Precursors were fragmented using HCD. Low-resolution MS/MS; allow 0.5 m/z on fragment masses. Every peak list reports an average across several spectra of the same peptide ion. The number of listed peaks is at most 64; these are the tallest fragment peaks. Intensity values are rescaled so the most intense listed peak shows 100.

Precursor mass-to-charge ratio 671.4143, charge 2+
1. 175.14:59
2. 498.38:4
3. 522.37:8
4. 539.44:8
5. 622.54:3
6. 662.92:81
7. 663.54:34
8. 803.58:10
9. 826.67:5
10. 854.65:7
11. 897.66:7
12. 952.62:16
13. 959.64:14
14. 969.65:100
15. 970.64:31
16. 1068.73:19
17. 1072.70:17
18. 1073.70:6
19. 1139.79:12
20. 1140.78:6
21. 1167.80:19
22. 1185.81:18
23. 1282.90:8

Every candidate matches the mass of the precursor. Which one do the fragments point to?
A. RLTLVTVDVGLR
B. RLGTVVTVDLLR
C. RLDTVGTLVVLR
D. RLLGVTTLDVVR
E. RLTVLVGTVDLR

D. Count of matched b and y ions: 4 for A, 5 for B, 4 for C, 10 for D and 4 for E.

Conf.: confident
Fragment matches:
ion	m/z
y1	175.14
y7	803.58
y9	959.64
y10	1072.70
y11	1185.81
b5	539.44
b8	854.65
b9	969.65
b10	1068.73
b11	1167.80
b5-NH3	522.37
b6-H2O	622.54
b9-NH3	952.62
a8	826.67
a11	1139.79
b9 13C	970.64
y10 13C	1073.70